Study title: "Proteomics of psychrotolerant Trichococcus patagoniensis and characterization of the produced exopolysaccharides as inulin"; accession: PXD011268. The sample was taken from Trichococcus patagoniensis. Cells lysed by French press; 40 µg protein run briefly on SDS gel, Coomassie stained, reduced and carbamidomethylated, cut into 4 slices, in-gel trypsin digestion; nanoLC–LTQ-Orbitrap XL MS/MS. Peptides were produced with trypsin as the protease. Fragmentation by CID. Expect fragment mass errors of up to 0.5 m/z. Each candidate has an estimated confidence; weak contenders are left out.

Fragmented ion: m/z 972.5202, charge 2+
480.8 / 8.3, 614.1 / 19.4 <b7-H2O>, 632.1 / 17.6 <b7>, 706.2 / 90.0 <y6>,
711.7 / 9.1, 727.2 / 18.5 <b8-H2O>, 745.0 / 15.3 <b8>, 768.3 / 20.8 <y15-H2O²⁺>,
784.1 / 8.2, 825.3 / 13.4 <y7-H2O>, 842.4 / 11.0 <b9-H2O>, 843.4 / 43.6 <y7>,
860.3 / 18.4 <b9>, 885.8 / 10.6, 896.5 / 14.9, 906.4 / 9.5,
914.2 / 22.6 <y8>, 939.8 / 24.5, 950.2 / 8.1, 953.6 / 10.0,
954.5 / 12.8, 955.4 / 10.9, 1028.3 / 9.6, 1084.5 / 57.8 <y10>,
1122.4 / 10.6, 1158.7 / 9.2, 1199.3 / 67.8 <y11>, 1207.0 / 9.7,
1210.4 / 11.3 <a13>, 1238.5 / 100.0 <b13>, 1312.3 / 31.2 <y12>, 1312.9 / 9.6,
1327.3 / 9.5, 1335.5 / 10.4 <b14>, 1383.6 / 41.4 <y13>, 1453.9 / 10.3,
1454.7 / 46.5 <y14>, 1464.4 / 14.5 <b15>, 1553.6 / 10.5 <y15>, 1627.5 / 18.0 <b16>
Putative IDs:
  AAFTVAAIDLGAHPEYLGK, 0.99
PTMs: none; Chemical formula: C90H138N22O26; Precursor error: +5.4 ppm; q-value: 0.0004; Protein: Ornithine carbamoyltransferase (C8U37_11383, A0A2T5IIQ2); Residues: 73-91; Species: Trichococcus patagoniensis; Order not shown by the fragments: A1-T4, L10-G11, L17-K19